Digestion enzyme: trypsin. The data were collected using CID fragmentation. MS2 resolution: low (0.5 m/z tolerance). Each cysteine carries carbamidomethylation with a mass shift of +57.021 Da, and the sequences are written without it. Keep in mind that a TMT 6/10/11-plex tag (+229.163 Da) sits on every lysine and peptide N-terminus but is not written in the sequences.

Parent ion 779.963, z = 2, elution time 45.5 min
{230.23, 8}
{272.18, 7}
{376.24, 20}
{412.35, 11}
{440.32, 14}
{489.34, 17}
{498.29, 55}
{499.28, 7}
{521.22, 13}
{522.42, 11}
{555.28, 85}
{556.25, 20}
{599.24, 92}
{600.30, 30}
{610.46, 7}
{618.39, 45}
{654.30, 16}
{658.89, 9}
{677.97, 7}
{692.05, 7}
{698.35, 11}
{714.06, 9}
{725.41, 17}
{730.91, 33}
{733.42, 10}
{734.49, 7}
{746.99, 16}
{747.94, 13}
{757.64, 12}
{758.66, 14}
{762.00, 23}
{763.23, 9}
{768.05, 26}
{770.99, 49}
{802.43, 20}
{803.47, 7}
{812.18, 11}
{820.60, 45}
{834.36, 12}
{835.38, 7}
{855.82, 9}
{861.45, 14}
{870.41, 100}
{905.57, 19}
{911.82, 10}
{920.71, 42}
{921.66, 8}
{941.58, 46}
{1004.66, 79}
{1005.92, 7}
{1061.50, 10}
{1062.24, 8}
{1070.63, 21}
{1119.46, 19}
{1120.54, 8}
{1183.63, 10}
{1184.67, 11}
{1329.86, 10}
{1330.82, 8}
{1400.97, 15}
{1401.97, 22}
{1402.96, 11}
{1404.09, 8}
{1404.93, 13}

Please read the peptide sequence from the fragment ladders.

The precursor appears at m/z 779.963 with charge 2+; its neutral mass is 1557.911 Da.

y series read C-terminus first; origin at water plus a proton (19.018):
y1 376.24: +357.22 = K(+229.16)
y2 489.34: +113.10 = L/I
y3 618.39: +129.05 = E
y4 733.42: +115.03 = D
y5 834.36: +100.94 = T
y6 905.57: +71.21 = A
y7 1004.66: +99.09 = V
y8 1119.46: +114.80 = D
From the final y ion to the whole peptide (MH+): 439.46 = possibly L/I + P, after taking off the terminal +229.16 (order not shown)

Here is the b series, read from the N-terminus and starting from a proton (1.007):
b2 440.32: +439.31 = possibly L/I + P, after taking off the terminal +229.16 (order not shown)
b3 555.28: +114.96 = D
b4 654.30: +99.02 = V
b5 725.41: +71.11 = A
b7 941.58: +216.17 = possibly D + T, or E + S (order not shown)
b8 1070.63: +129.05 = E
b9 1183.63: +113.00 = L/I
Last b ion to MH+ minus water: 357.28 = K(+229.16)

These steps get as far as <439.31>DVATDELK, leaving the gaps open. I and L are not distinguished.

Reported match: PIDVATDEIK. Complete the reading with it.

439.31 = (tmt)-PI (calculated 439.300)
Whole peptide: calculated 1557.902 Da, measured 1557.911.

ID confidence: 99%
Peak identities: 376.24 y1, 489.34 y2, 618.39 y3, 733.42 y4, 834.36 y5, 905.57 y6, 1004.66 y7, 1119.46 y8, 440.32 b2, 555.28 b3, 654.30 b4, 725.41 b5, 941.58 b7, 1070.63 b8, 1183.63 b9, 412.35 a2, 770.99 parent-H2O++, 556.25 b3 isotope, 835.38 y5 isotope, 1120.54 y8 isotope